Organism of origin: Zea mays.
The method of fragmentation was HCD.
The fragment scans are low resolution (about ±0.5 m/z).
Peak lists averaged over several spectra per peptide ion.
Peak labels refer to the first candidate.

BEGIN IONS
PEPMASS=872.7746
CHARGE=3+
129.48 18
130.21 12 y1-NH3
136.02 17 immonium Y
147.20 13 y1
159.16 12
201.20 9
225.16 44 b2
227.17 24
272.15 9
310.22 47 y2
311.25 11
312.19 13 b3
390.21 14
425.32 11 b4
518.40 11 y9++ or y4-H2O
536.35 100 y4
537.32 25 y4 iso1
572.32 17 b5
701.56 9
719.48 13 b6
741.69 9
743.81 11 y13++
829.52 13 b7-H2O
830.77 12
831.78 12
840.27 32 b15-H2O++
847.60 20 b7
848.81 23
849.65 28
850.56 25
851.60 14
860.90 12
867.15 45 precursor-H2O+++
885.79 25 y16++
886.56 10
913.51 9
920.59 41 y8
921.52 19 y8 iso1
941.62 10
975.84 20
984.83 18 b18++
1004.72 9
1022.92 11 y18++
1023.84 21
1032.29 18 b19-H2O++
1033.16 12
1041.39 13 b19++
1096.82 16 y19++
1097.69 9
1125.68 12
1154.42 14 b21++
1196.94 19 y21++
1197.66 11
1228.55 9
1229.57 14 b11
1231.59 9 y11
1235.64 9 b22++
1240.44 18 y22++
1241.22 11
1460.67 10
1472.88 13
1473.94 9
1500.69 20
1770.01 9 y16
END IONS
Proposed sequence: HSSLFFQPGEVRPVDPSSIPEYK
Chance of being right: 99%
Mods: none
Elemental formula: C120H178N30O36
Calculated mass: 2615.3020 Da
Intensity explained: 62%
Bonds covered: 15 of 22
Residues whose order the peaks leave open: P8-E10, P13-D15, P16-S18, P20-E21